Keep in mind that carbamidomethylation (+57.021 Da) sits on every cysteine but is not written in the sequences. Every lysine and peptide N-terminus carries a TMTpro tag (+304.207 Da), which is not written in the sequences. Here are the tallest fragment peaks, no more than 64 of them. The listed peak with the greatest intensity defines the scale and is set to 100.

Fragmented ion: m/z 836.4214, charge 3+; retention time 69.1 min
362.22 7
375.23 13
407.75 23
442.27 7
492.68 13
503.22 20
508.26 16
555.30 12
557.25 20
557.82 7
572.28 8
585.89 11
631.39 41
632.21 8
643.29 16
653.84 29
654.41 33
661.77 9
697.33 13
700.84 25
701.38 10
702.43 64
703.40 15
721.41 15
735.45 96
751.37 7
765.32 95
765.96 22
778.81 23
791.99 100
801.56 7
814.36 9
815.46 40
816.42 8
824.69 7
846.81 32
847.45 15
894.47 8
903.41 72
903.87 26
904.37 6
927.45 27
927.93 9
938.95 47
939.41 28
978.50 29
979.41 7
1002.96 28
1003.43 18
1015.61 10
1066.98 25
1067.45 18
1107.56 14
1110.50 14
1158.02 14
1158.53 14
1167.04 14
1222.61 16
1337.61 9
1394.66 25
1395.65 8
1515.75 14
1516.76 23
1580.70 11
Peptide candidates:
#1 HLVCLGEGDDEYLAQQSIR 99%
Formula: C101[13C]7H172N28[15N]2O36S
Theoretical neutral mass: 2506.2447 Da
Mass error: -0.9 ppm
Explained intensity: 61%
Backbone bonds with an ion: 18 of 18
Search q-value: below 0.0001
From protein: Desferrioxamine E biosynthesis protein DesD, Siderophore synthetase superfamily, group C, Siderophore synthetase component, ligase (KY5_2924, A0A291Q8I5)
Protein positions: 257-275
Species: Streptomyces formicae
Precursor neutral mass: 2506.242 Da
Interpreted peaks: [(765.32, "b11++"), (903.41, "b13++"), (702.43, "y6"), (938.95, "b14++"), (631.39, "y5"), (815.46, "y7"), (654.41, "b3"), (846.81, "b12++"), (978.50, "y8"), (1002.96, "b15++"), (927.45, "y16++ or b5"), (1394.66, "y12"), (1066.98, "b16++"), (700.84, "b10++"), (407.75, "b4++"), (503.22, "y4"), (557.25, "b7++"), (643.29, "b9++"), (1222.61, "y10"), (703.40, "y6 isotope"), (1167.04, "b18++"), (1158.02, "b18-H2O++"), (1110.50, "b17++"), (1107.56, "y9"), (492.68, "b6++"), (375.23, "y3"), (555.30, "b2"), (585.89, "b8++"), (1580.70, "y14"), (814.36, "b4"), (1337.61, "y11"), (816.42, "y7 isotope"), (1395.65, "y12 isotope"), (894.47, "b13-H2O++"), (632.21, "y5 isotope"), (442.27, "b1"), (979.41, "y8 isotope")]

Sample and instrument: The sample comes from Streptomyces formicae. For digestion, trypsin was used. Mass spectrometer Orbitrap Eclipse, fragmentation CID. MS2 resolution: low (0.5 m/z tolerance).